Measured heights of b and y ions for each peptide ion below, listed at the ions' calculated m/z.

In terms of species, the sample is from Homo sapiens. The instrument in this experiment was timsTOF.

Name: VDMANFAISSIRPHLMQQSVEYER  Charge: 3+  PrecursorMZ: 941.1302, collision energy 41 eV
```
346.143 (34) (b3)
417.180 (65) (b4)
678.292 (28) (b6)
749.329 (30) (b7)
836.915 (37) (y13^2)
893.457 (37) (y14^2)
980.489 (68) (y16^2)
1037.031 (6) (y17^2)
1072.549 (100) (y18^2)
1146.084 (43) (y19^2)
1149.561 (50) (b11)
1203.105 (40) (y20^2)
1259.615 (6) (b22^2)
```

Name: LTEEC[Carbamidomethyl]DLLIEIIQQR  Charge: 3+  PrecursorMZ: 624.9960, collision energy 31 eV
```
303.178 (33) (y2)
431.236 (73) (y3)
473.224 (43) (b4)
544.320 (72) (y4)
657.404 (70) (y5)
748.282 (100) (b6)
786.447 (73) (y6)
861.366 (70) (b7)
899.531 (40) (y7)
974.450 (48) (b8)
1012.615 (72) (y8)
1125.699 (10) (y9)
1216.577 (8) (b10)
```

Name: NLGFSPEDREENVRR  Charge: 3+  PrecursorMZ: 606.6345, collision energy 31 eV
```
285.156 (62) (b3)
430.288 (30) (y3)
479.762 (59) (y7^2)
650.324 (52) (y10^2)
693.840 (68) (y11^2)
767.374 (94) (y12^2)
795.885 (100) (y13^2)
802.417 (35) (y6)
822.392 (45) (b14^2)
852.427 (51) (y14^2)
```

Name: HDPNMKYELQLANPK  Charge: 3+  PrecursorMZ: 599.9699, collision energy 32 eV
```
253.093 (75) (b2)
358.208 (60) (y3)
429.246 (78) (y4)
464.189 (42) (b4)
542.330 (34) (y5)
564.761 (70) (b9^2)
595.229 (40) (b5)
602.340 (44) (y10^2)
628.790 (33) (b10^2)
670.388 (100) (y6)
723.324 (62) (b6)
773.408 (76) (y13^2)
777.872 (72) (b13^2)
783.472 (29) (y7)
830.922 (75) (y14^2)
912.515 (46) (y8)
```

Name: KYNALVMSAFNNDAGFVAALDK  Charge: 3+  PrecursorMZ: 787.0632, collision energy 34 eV
```
375.224 (28) (y3)
446.250 (35) (y9^2)
517.298 (6) (y5)
563.292 (66) (b10^2)
590.330 (35) (b5)
616.366 (37) (y6)
689.398 (31) (b6)
691.341 (33) (y13^2)
734.848 (50) (b13^2)
763.435 (29) (y7)
820.456 (100) (y8)
891.493 (7) (y9)
978.508 (39) (b9)
1120.563 (57) (y11)
```

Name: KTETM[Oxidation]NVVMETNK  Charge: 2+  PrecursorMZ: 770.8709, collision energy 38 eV
```
359.193 (100) (b3)
362.203 (85) (y3)
491.246 (78) (y4)
607.276 (28) (b5)
622.286 (68) (y5)
721.355 (64) (y6)
820.387 (74) (b7)
919.455 (86) (b8)
934.466 (11) (y8)
1081.502 (46) (y9)
1179.538 (75) (b10)
1412.640 (36) (y12)
```

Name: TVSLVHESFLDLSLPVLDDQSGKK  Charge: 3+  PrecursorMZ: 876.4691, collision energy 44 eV
```
201.123 (15) (b2)
332.229 (34) (y3)
500.308 (35) (b5)
543.793 (51) (y10^2)
547.320 (16) (y5)
614.814 (46) (b11^2)
662.347 (40) (y6)
671.356 (50) (b12^2)
757.907 (55) (y14^2)
766.409 (45) (b7)
777.374 (25) (y7)
853.441 (29) (b8)
890.458 (51) (y8)
1000.510 (18) (b9)
1064.550 (50) (y19^2)
1086.579 (100) (y10)
1199.663 (22) (y11)
1228.621 (22) (b11)
1428.737 (13) (b13)
```

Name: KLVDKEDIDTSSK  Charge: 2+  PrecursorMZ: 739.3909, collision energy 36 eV
```
321.177 (38) (y3)
341.255 (24) (b3)
422.225 (78) (y4)
456.282 (64) (b4)
537.251 (94) (y5)
584.377 (50) (b5)
650.336 (30) (y6)
713.419 (100) (b6)
828.446 (38) (b7)
894.405 (64) (y8)
941.530 (49) (b8)
1022.500 (53) (y9)
1056.557 (51) (b9)
1137.527 (9) (y10)
1157.605 (28) (b10)
1331.669 (71) (b12)
1349.679 (60) (y12)
```

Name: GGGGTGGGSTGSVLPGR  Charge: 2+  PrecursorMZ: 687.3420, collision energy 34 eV
```
329.193 (62) (y3)
387.162 (50) (b6)
442.277 (66) (y4)
628.378 (27) (y6)
685.399 (29) (y7)
786.447 (100) (y8)
873.479 (63) (y9)
932.407 (41) (b13)
987.522 (37) (y11)
1044.543 (19) (y12)
```